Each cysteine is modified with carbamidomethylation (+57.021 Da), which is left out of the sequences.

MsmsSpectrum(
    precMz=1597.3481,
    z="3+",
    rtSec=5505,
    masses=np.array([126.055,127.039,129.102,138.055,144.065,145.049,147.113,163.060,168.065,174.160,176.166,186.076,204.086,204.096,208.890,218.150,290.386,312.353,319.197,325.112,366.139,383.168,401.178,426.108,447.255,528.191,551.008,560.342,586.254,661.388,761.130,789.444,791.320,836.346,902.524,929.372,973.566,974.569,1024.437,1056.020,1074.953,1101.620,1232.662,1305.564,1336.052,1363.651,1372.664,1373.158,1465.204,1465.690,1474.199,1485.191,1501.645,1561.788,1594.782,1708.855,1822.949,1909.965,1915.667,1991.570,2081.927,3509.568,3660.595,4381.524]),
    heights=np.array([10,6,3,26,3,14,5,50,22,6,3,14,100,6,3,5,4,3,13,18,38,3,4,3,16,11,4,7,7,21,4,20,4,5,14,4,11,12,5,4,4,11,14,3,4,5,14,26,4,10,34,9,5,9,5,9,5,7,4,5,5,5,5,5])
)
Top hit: NSQANASYSLFDDVMQALQTLQTAK, glycosylated (about 2044 Da of glycan, composition uncertain), taking the precursor as the M+2 isotope peak - high
Observed mass: 4789.022 Da
Fragment assignments: y1-18 = 129.10 | HexNAc fragment oxonium = 138.06 | HexNAc fragment oxonium = 144.07 | y1 = 147.11 | HexNAc-2H2O oxonium = 168.07 | HexNAc-H2O oxonium = 186.08 | HexNAc oxonium = 204.09 | y2 = 218.15 | y3 = 319.20 | HexHexNAc oxonium = 366.14 | b4-18 = 383.17 | b4 = 401.18 | y4 = 447.26 | Hex2HexNAc oxonium = 528.19 | y5 = 560.34 | b6 = 586.25 | y6 = 661.39 | y7 = 789.44 | b8 = 836.35 | y8 = 902.52 | y9 = 973.57 | y9 isotope = 974.57 | y10 = 1101.62 | y11 = 1232.66 | Y0^2 = 1372.66 | Y0^2 isotope = 1373.16 | Y1^2 = 1474.20 | y14 = 1561.79 | y15 = 1708.86

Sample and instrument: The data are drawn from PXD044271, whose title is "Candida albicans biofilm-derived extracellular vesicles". This sample is of Candida albicans origin. Recorded for this sample: strain: SC5314; material: biofilm-derived extracellular vesicles; medium: RPMI 1640 with HEPES; time: 48 h biofilm growth. Protease used: trypsin. The peptides were measured on Q Exactive HF.